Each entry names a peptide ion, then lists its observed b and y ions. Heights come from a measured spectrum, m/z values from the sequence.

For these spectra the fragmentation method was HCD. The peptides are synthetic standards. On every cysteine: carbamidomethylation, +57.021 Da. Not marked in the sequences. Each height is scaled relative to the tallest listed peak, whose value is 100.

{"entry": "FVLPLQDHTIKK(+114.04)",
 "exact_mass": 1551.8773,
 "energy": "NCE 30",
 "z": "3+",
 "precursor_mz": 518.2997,
 "mz": [247.144, 261.156, 360.228, 389.251, 492.267, 502.335, 548.809, 597.336, 603.382, 653.878, 703.412, 740.441, 855.468, 983.527, 1096.611, 1193.664],
 "rel_int": [34, 14, 2, 9, 5, 3, 10, 100, 4, 72, 5, 6, 7, 5, 3, 2],
 "ann": ["b2", "y1", "b3", "y2", "y7++", "y3", "y8++", "y9++", "y4", "y10++", "y11++", "y5", "y6", "y7", "y8", "y9"]}

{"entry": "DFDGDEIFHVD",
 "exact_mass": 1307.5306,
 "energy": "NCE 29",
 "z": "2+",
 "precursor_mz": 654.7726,
 "mz": [134.045, 233.113, 263.103, 370.172, 378.130, 435.151, 517.241, 550.178, 630.325, 679.221, 759.367, 874.394, 931.416, 1046.443],
 "rel_int": [3, 6, 79, 74, 34, 5, 50, 8, 28, 8, 27, 13, 66, 100],
 "ann": ["y1", "y2", "b2", "y3", "b3", "b4", "y4", "b5", "y5", "b6", "y6", "y7", "y8", "y9"]}

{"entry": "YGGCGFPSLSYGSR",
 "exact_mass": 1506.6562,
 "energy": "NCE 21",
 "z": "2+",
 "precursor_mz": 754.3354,
 "mz": [175.119, 221.092, 262.151, 278.114, 319.172, 438.144, 482.236, 495.166, 569.268, 615.782, 642.234, 644.293, 672.804, 682.352, 739.287, 769.384, 826.319, 866.437, 939.403, 1013.505, 1026.435, 1070.526],
 "rel_int": [1, 1, 1, 2, 6, 9, 5, 5, 12, 6, 50, 10, 4, 3, 2, 4, 1, 100, 4, 5, 1, 10],
 "ann": ["y1", "b2", "y2", "b3", "y3", "b4", "y4", "b5", "y5", "y11++", "b6", "y12++", "y13++", "y6", "b7", "y7", "b8", "y8", "b9", "y9", "b10", "y10"]}

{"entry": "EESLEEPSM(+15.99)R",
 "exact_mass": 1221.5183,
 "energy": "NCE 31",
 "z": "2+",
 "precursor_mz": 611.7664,
 "mz": [175.119, 259.092, 346.124, 409.186, 459.209, 506.239, 635.282, 764.324, 877.408, 964.440],
 "rel_int": [11, 31, 24, 3, 10, 100, 48, 70, 16, 39],
 "ann": ["y1", "b2", "b3", "y3", "b4", "y4", "y5", "y6", "y7", "y8"]}

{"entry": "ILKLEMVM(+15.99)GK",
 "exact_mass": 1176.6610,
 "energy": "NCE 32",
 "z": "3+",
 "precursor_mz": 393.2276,
 "mz": [147.113, 204.134, 227.175, 351.170, 355.270, 450.238, 476.254, 532.796, 581.279, 710.321, 823.405],
 "rel_int": [56, 31, 14, 80, 25, 41, 51, 12, 36, 56, 100],
 "ann": ["y1", "y2", "b2", "y3", "b3", "y4", "y8++", "y9++", "y5", "y6", "y7"]}

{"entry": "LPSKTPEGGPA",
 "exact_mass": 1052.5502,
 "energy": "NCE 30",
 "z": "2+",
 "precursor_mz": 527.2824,
 "mz": [187.108, 211.144, 244.129, 301.151, 434.232, 470.740, 482.759, 628.294, 753.414, 756.389, 810.436, 843.421, 867.457, 940.473],
 "rel_int": [26, 7, 4, 3, 2, 100, 2, 4, 2, 4, 2, 23, 12, 14],
 "ann": ["y2", "b2", "y3", "y4", "b9++", "y10++", "b10++", "y7", "b7", "y8", "b8", "y9", "b9", "y10"]}

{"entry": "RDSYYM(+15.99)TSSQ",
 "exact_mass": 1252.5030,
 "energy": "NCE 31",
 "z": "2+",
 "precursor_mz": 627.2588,
 "mz": [147.076, 234.108, 416.668, 467.192, 522.231, 685.294, 832.329, 933.377, 1020.409, 1107.441],
 "rel_int": [78, 100, 72, 30, 43, 80, 74, 38, 30, 27],
 "ann": ["y1", "y2", "b6++", "b7++", "b4", "b5", "b6", "b7", "b8", "b9"]}

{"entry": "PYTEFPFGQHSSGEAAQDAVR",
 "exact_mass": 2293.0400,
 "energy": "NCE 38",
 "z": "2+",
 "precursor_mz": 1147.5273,
 "mz": [175.119, 261.123, 345.224, 362.171, 460.251, 491.214, 588.310, 614.289, 638.282, 659.347, 706.829, 730.384, 828.890, 859.427, 902.424, 916.448, 1003.480, 1090.512, 1227.571, 1355.630, 1412.651],
 "rel_int": [46, 71, 100, 51, 8, 64, 7, 17, 23, 20, 18, 44, 36, 6, 6, 40, 43, 81, 64, 8, 24],
 "ann": ["y1", "b2", "y3", "b3", "y4", "b4", "y5", "y12++", "b5", "y6", "y14++", "y7", "y16++", "y8", "y17++", "y9", "y10", "y11", "y12", "y13", "y14"]}

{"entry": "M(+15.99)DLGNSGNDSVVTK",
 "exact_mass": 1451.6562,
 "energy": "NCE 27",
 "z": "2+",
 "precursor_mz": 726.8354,
 "mz": [147.113, 248.160, 263.070, 347.229, 376.154, 433.175, 446.297, 510.751, 533.329, 539.262, 547.218, 595.804, 634.250, 648.356, 762.399, 805.315, 819.421, 906.453, 920.341, 1007.373, 1020.496, 1077.517, 1106.442, 1190.601, 1205.510, 1305.628, 1306.558],
 "rel_int": [12, 38, 66, 29, 72, 10, 5, 2, 13, 1, 10, 11, 8, 8, 6, 1, 38, 43, 3, 2, 28, 100, 4, 24, 4, 6, 2],
 "ann": ["y1", "y2", "b2", "y3", "b3", "b4", "y4", "y10++", "y5", "y11++", "b5", "y12++", "b6", "y6", "y7", "b8", "y8", "y9", "b9", "b10", "y10", "y11", "b11", "y12", "b12", "y13", "b13"]}